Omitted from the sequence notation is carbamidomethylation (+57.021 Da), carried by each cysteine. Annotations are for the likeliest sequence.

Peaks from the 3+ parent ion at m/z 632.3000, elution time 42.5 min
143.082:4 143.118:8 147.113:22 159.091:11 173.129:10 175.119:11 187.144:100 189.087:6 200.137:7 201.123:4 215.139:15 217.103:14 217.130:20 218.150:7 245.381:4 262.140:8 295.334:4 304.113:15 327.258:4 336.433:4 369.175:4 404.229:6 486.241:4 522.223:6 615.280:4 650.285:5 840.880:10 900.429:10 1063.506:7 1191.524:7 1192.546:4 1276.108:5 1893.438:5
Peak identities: 147.113 y1, 173.129 int(LS-28), 187.144 a2, 189.087 int(ST), 201.123 int(LS), 215.139 b2, 262.140 y2, 304.113 int(STD), 522.223 y4, 650.285 y5, 840.880 y14^2+, 900.429 y7
Rank 1: TLSTDSVQYHLQMEDK
Match probability: 99%
Close rivals: none found
Formula: C80H127N21O30S | Cleavages seen: 6 of 15 | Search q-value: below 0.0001 | Protein: Fibronectin type-III domain-containing protein 3A (FNDC3A, A0A3Q1LW57)

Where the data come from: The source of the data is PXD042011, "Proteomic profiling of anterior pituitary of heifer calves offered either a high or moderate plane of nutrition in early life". organism=Bos taurus. For digestion, trypsin was used. The peptide ions were fragmented by HCD; the mass spectrometer was Q Exactive HF.